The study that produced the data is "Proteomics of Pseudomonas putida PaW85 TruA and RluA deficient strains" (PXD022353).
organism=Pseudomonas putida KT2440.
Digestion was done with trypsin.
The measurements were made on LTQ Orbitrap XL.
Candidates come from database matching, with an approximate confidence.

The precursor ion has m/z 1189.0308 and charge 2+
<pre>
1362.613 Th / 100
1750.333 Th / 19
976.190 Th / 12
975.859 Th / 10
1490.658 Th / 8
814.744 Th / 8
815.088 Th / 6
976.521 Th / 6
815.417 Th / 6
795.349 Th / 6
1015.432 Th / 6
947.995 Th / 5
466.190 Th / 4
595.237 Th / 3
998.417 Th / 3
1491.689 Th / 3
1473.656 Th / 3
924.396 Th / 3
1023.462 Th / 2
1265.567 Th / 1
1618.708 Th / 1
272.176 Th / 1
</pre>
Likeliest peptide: WLSEENQQPGGQVESLEMC[+57.0215]R [fairly high]
Elemental formula: C98H153N29O36S2
Mass error: -0.2 ppm
Backbone bonds with an ion: 9 of 19
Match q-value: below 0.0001
Protein's organism: Pseudomonas putida
Fragment ions: 272.176 is a2, 466.190 is y3, 595.237 is y4, 795.349 is y6, 924.396 is y7, 998.417 is b8-NH3, 1015.432 is b8, 1023.462 is y8, 1265.567 is y11, 1362.613 is y12, 1473.656 is y13-NH3, 1490.658 is y13, 1618.708 is y14